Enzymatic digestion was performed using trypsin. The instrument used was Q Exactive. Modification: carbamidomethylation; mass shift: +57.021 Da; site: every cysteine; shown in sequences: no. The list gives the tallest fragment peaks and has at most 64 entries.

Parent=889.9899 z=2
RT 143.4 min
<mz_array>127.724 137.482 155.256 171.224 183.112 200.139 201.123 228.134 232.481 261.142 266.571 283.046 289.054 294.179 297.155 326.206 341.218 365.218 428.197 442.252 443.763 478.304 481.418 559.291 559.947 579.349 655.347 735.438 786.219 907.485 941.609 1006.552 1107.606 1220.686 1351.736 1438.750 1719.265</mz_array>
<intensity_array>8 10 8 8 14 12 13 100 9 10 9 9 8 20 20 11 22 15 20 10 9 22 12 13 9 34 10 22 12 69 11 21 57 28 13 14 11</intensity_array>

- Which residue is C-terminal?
  K, that is, lysine.

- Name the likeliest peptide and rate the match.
  * INLSMLTVGDGVTLAFK (0.99)

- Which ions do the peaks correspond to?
  294.179 -> y(2), 365.218 -> y(3), 478.304 -> y(4), 579.349 -> y(5), 735.438 -> y(7), 907.485 -> y(9), 1006.552 -> y(10), 1107.606 -> y(11), 1220.686 -> y(12), 1351.736 -> y(13), 1438.750 -> y(14), 228.134 -> b(2), 341.218 -> b(3), 559.291 -> b(5), 655.347 -> b(6)-NH3, 200.139 -> a(2), 183.112 -> internal LS-H2O, 201.123 -> internal LS

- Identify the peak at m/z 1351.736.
  Ion: y(13). m/z: 1351.736. Corresponds to the last 13 residues (MLTVGDGVTLAFK), charge 1+.

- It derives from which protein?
  Catechol-O-methyltransferase domain containing 1 (COMTD1, A0A671WL19), residues 240 to 256.

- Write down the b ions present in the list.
  b2, b3 and b5.